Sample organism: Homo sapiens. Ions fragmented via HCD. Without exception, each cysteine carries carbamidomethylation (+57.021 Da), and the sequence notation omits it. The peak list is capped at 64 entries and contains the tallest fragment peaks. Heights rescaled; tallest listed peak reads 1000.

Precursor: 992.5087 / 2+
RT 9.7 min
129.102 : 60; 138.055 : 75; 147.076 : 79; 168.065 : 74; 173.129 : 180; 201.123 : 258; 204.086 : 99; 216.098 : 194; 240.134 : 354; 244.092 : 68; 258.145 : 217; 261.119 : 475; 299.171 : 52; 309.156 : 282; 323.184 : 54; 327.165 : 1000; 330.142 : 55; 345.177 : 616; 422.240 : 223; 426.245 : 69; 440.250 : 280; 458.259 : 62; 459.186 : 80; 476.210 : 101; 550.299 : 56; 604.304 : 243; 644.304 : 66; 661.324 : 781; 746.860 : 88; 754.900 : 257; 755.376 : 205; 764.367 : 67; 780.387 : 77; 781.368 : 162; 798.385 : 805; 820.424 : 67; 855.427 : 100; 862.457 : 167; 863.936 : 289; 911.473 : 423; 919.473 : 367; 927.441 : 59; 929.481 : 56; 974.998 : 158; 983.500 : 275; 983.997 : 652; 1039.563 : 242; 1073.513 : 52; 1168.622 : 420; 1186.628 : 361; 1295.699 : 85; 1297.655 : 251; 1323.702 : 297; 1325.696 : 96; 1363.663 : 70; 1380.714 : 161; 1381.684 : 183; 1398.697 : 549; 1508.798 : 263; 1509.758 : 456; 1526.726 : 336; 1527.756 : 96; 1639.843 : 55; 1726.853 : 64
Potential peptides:
1) GSISIQTEEKIHGKSQNQ: near certain
Theoretical neutral mass: 1983.0021 Da
Precursor mass error: +0.4 ppm
Explained intensity: 83%
Protein match: Semenogelin-2 (SEMG2, Q02383)
Taxon: Homo sapiens
Residues the ladder does not order: G1-I3, S15-Q16
Peaks accounted for:
327.165,b4-H2O
798.385,y7
661.324,y6
983.997,prec-NH3^2
345.177,b4
1398.697,y12
261.119,y2
911.473,y8
1168.622,y10
919.473,b17^2
1186.628,b11
240.134,b3-H2O
1323.702,b12
863.936,y15^2
440.250,b5-H2O
983.500,prec-H2O^2
1508.798,b14
201.123,int. SI
754.900,b14^2
1297.655,y11
604.304,y5
1039.563,y9
258.145,b3
755.376,y13-NH3^2
216.098,int. SQ
1381.684,y12-NH3
173.129,int. SI-CO
862.457,b16^2
781.368,y7-NH3
1380.714,b13
476.210,y4
855.427,y15-NH3^2
1295.699,a12
459.186,y4-NH3
147.076,y1
780.387,y7-H2O
1363.663,b13-NH3
244.092,y2-NH3
820.424,y14^2
644.304,y6-NH3
1726.853,y15
458.259,b5
927.441,b9-H2O
1639.843,y14
330.142,int. SQN
323.184,int. HGK